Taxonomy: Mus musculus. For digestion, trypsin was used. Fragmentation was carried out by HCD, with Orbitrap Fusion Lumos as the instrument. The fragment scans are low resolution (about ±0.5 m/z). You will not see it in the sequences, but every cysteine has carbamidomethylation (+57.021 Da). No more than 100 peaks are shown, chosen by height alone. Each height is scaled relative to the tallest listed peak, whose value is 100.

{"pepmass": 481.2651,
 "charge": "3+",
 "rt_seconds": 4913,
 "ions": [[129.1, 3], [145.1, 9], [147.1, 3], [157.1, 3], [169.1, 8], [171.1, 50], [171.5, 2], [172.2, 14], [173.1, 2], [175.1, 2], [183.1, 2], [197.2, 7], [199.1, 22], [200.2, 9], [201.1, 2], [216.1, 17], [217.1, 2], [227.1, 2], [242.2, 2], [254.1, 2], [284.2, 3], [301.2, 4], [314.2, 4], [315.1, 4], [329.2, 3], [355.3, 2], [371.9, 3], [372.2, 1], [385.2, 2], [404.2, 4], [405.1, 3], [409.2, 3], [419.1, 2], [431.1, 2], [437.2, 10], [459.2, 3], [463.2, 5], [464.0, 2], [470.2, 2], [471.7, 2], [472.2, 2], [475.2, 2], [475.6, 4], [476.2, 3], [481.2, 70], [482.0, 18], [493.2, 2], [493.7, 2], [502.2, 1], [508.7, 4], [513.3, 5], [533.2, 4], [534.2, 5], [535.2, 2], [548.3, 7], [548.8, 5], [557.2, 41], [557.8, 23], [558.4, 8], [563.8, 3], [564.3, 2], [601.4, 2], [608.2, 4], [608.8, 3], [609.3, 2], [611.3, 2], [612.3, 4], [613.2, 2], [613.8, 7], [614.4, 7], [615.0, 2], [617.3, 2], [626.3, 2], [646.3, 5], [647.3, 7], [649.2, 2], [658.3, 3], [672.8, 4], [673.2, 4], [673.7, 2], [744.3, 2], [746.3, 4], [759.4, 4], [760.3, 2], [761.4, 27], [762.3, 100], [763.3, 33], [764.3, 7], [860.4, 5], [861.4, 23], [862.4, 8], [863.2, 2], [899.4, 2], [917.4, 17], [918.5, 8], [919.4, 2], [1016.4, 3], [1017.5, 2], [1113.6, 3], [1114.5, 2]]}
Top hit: SGALPVGTFVQTHK 0.99
Elemental formula: C65H104N18O19 | Theoretical neutral mass: 1440.7725 Da | Cleavages seen: 12 of 13 | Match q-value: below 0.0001 | Source protein: Transcription elongation factor A N-terminal and central domain-containing protein 2 (Tceanc2, Q8R2M0) | Taxon: Mus musculus | Observed mass: 1440.773 Da | Order taken from the database: S1-G2
Peak annotations: 129.1 y1-18, 145.1 b2, 147.1 y1, 216.1 b3, 284.2 y2, 329.2 b4, 385.2 y3, 459.2 y8^2, 513.3 y4, 557.2 y10^2, 612.3 y5, 613.2 y5+i, 759.4 y6, 760.3 y6+i, 860.4 y7, 917.4 y8, 918.5 y8+i, 1016.4 y9, 1017.5 y9+i, 1113.6 y10, 1114.5 y10+i